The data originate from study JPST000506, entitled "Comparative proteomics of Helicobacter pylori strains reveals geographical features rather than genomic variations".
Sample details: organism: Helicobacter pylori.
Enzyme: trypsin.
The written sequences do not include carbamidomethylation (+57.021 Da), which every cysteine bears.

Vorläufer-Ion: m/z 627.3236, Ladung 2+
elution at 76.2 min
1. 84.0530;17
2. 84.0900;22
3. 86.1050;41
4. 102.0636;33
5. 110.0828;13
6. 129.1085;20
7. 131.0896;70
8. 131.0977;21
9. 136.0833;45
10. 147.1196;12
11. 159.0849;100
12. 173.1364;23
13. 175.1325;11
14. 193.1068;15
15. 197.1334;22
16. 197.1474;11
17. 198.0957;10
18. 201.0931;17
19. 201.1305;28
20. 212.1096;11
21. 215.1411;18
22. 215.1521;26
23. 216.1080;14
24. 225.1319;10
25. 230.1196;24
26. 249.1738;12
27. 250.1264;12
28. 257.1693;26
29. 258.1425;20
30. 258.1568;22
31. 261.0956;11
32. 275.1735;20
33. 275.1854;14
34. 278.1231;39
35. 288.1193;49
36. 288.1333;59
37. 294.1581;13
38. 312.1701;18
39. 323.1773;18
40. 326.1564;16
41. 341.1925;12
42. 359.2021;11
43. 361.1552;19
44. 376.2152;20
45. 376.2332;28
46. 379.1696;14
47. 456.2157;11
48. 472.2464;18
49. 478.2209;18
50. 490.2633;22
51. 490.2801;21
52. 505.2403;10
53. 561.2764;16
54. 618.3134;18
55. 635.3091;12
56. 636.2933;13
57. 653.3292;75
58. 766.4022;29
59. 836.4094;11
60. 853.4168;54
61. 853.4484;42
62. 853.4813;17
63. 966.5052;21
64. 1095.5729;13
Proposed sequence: SAEISLYNTQK
Match confidence: confident, 99%
Modifications: none | Monoisotopic mass: 1252.6299 Da | Precursor error: +2.2 ppm | Protein: Uncharacterized MscS family protein HP_0415 (HP_0415, O25170) | Protein's organism: Helicobacter pylori | Stretches of unproven order: S1-A2, Q10-K11
Identified fragments: [(258.1425, "y2-NH3"), (275.1735, "y2"), (288.1193, "b3"), (376.2152, "y3"), (472.2464, "y4-H2O"), (490.2633, "y4"), (618.3134, "precursor-H2O 2+"), (635.3091, "y5-H2O"), (636.2933, "y5-NH3"), (653.3292, "y5"), (766.4022, "y6"), (836.4094, "y7-NH3"), (853.4484, "y7"), (1095.5729, "y9")]